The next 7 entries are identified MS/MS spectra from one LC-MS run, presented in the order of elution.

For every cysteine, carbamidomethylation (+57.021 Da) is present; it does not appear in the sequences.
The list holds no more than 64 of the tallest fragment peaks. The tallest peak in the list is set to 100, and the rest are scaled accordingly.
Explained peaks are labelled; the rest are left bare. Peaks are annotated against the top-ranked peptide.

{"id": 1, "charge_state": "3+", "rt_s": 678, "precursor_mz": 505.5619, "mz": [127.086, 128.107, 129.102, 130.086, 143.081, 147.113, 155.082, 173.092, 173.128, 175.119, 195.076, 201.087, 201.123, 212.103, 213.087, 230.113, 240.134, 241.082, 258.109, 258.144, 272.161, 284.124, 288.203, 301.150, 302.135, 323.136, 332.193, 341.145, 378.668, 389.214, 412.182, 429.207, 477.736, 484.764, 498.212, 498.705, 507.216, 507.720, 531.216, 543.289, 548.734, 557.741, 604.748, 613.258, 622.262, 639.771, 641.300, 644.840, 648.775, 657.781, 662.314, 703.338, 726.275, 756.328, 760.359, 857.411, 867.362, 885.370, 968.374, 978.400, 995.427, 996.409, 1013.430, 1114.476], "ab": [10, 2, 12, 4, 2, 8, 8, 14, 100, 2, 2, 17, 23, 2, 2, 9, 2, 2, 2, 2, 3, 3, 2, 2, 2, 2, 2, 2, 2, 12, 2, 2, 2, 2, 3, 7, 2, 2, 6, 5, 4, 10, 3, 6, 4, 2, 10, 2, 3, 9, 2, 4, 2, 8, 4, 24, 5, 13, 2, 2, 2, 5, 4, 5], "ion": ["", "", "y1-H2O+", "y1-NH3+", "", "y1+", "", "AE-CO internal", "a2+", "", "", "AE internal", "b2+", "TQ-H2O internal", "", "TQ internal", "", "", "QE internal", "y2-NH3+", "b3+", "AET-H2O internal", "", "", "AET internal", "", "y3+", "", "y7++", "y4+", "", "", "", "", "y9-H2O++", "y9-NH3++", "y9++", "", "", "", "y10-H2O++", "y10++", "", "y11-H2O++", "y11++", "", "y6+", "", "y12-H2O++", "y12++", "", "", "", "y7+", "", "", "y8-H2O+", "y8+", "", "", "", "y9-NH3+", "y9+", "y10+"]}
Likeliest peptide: SLAETQEDHN[+0.9840]GGQK, near certain, 99%
Formula: C60H95N19O27; Stretches of unproven order: S1-L2, H9-N10, G12-Q13

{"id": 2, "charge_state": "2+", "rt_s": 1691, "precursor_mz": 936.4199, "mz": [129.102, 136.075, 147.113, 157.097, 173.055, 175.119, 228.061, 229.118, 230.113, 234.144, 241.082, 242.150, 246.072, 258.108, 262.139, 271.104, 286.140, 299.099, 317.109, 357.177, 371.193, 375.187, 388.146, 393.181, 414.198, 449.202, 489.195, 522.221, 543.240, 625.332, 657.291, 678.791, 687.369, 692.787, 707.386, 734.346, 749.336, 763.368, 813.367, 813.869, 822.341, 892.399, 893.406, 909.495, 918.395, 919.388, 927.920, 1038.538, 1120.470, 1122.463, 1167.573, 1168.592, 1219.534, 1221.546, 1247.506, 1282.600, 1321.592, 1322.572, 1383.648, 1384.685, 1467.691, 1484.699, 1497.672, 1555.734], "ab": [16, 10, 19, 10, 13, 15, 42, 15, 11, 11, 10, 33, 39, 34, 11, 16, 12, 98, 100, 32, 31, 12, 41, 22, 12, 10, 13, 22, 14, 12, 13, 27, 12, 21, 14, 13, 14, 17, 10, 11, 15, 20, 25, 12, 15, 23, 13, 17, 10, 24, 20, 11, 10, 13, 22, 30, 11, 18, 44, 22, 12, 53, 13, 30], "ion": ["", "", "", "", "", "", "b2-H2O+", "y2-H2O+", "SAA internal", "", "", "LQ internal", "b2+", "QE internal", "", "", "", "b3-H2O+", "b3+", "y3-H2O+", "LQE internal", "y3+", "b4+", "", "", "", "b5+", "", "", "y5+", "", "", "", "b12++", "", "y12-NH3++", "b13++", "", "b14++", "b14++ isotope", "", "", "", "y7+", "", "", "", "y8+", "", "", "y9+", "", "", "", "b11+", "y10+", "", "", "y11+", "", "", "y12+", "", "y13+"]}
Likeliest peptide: [+43.0058]-DSAATTDEERQHLQEV, near certain, 99%
Formula: C74H118N24O33; Stretches of unproven order: D1-S2, R10-Q11, E15-V16

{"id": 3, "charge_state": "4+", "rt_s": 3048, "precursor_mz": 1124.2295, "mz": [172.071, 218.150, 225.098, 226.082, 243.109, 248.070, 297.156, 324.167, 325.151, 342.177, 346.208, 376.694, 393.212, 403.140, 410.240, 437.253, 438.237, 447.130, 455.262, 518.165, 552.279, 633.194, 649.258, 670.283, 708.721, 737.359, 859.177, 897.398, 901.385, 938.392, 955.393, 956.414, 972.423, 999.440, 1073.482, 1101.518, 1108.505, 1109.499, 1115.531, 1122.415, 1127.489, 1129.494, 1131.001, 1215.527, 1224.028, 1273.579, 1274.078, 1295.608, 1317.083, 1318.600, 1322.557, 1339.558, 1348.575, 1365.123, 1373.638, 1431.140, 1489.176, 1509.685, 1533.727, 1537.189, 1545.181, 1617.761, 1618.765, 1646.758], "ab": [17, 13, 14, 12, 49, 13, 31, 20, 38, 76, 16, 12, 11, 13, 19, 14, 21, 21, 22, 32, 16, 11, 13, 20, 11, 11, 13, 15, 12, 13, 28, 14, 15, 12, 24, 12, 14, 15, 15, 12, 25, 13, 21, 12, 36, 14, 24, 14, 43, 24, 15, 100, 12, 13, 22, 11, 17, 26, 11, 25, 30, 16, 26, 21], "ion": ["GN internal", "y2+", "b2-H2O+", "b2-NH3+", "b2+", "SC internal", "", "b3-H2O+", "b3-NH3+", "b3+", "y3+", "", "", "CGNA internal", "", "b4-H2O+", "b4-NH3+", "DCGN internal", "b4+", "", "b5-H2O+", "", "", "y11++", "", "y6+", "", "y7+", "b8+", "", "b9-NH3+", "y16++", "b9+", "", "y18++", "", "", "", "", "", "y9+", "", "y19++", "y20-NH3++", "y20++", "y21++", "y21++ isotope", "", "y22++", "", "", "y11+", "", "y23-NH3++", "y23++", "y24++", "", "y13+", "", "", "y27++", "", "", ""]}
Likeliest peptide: QNVIDCGNAGSCEGGNDLSVWDYAHQHGIPDETCNNYQAK, near certain, 99%
Formula: C185H273N57O69S3; Stretches of unproven order: Q1-N2, D5-N8, G10-E13, G14-N16, Y23-A24, H25-H27, G28-I29, P30-D31, E32-T33, N35-Y37, A39-K40

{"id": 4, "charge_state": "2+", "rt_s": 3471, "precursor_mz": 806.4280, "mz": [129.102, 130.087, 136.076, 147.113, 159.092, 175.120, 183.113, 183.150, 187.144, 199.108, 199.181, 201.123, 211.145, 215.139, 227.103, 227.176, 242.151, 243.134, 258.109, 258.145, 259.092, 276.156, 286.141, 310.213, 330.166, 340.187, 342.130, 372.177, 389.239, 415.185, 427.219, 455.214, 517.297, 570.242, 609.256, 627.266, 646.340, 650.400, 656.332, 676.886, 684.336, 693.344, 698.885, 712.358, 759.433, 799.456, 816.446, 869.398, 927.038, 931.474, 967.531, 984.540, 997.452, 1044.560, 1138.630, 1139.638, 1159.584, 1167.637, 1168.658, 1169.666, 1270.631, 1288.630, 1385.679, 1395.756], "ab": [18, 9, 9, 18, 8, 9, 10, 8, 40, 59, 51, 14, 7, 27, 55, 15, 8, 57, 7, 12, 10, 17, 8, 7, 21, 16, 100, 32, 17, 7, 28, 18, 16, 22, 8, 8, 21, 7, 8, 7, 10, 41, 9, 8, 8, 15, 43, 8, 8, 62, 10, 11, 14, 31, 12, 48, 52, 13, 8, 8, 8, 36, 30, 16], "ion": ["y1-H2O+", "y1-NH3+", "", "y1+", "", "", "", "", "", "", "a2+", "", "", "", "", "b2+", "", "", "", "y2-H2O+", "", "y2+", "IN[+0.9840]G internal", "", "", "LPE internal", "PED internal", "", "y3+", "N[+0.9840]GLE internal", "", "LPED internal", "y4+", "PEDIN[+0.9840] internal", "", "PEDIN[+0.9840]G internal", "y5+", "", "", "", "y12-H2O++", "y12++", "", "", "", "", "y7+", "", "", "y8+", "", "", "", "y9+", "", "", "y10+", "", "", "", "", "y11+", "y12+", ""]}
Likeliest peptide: LLPEDIN[+0.9840]GLEQLEK, near certain, 99%
Formula: C71H118N16O26; Stretches of unproven order: G8-L9

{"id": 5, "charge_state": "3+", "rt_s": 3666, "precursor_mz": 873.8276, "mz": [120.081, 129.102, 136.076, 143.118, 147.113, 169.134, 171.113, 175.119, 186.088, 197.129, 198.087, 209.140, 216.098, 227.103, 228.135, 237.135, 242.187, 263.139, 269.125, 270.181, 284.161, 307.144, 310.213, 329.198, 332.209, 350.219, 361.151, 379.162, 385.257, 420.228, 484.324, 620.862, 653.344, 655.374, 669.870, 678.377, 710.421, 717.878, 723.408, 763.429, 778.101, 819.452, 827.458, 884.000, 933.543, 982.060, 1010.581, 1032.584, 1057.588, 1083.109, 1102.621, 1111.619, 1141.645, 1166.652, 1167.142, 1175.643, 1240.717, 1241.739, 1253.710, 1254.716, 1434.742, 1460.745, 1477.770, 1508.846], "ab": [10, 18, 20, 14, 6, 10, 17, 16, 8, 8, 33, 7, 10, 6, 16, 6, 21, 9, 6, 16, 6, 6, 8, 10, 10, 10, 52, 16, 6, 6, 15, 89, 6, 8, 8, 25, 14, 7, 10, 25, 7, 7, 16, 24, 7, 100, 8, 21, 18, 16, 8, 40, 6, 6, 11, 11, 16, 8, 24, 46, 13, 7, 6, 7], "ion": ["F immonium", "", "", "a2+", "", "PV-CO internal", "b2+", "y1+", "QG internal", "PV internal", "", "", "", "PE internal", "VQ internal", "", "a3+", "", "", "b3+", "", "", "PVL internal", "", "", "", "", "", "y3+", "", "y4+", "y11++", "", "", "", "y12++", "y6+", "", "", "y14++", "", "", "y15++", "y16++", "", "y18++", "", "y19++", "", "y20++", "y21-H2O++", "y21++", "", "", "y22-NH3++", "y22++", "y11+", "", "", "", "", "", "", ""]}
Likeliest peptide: GLVQGTTPVLQGLN[+0.9840]GAVFRPEVPLR, near certain, 99%
Formula: C118H195N33O34; Stretches of unproven order: G1-L2, P8-V9, G12-L13, G15-R19, P20-E21, P23-L24

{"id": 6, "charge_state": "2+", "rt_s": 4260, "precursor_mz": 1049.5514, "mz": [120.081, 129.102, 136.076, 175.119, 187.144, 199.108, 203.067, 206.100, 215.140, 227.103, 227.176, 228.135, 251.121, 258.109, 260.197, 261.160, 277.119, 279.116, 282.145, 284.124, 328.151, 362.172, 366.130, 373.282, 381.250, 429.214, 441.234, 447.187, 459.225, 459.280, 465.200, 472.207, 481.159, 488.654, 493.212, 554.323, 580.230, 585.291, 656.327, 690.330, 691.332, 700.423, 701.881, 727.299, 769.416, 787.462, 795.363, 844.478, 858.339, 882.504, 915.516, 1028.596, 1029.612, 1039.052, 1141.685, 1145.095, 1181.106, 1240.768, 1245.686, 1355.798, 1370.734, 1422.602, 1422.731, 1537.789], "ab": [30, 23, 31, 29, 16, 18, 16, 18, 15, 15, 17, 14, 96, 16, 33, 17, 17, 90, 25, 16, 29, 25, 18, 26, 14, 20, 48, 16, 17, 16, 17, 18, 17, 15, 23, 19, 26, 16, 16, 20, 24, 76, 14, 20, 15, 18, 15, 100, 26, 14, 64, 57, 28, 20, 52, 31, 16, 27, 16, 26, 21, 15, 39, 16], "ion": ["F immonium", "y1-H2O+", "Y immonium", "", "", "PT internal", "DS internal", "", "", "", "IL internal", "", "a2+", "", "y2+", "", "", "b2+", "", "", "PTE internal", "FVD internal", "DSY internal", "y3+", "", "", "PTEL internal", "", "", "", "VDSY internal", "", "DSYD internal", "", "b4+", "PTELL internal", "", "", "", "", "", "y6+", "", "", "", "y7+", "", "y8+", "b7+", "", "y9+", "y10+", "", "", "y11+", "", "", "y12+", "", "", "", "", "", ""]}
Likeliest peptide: MFVDSYDVILAGSPTELLK, very likely, 90%
Formula: C96H152N20O30S; Stretches of unproven order: M1-F2, V3-D4, S5-D7, P14-E16, L18-K19

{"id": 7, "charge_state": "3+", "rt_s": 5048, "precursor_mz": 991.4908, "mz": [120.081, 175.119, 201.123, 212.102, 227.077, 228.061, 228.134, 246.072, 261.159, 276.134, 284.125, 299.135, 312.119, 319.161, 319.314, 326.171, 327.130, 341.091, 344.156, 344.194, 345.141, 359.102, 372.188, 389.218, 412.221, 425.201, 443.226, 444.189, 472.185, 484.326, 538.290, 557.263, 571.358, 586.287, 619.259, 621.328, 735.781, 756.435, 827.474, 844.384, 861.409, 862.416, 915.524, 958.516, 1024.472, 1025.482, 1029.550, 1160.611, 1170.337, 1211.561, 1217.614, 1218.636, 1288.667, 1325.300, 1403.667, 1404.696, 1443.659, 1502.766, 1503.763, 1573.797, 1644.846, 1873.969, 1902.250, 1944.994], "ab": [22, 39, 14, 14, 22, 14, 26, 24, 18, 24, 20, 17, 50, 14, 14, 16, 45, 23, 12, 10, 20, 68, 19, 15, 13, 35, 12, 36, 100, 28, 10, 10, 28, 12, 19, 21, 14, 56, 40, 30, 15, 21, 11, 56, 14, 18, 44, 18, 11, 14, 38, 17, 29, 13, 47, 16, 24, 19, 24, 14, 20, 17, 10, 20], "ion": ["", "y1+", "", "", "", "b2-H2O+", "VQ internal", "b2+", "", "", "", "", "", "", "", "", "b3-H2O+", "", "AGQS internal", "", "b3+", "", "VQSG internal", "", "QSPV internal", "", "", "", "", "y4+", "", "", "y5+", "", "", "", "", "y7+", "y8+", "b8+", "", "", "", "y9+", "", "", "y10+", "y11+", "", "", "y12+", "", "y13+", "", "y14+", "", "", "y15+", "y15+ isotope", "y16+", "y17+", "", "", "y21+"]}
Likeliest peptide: [+43.0058]-N[+0.9840]SVQSGNLALAASAAAVDAGMAMAGQSPVLR, very likely, 90%
Formula: C122H206N38O44S2; Stretches of unproven order: N1-S2, Q4-L8, A9-L10, A11-A14, G25-Q26, P28-L30

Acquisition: This sample is of Homo sapiens origin. Sample details: clinical group: histologically normal; time: adult; material: monocytes; extract: basic reversed-phase peptide fractionation; method: basic reversed-phase fractionation, LTQ Orbitrap Elite; fraction: 02. Fragmentation type: HCD.